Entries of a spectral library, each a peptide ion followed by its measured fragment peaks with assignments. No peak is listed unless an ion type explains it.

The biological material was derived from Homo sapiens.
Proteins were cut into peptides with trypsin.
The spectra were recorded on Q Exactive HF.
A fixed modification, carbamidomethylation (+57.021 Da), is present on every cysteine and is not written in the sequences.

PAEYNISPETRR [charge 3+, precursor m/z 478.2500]
102.056 [8] [immonium E]
136.076 [100] [immonium Y]
141.102 [46] [a2]
169.098 [34] [b2]
175.120 [39] [y1]
216.639 [8] [y3^2+]
278.116 [10] [int. YN]
280.129 [10] [b3-H2O]
298.141 [9] [b3]
373.204 [12] [y6^2+]
461.207 [16] [b4]
486.765 [8] [y8^2+]
568.299 [34] [y9^2+]
632.819 [31] [y10^2+]
641.334 [11] [y5-NH3]
668.337 [70] [y11^2+]
728.374 [12] [y6-NH3]
Confidence: probable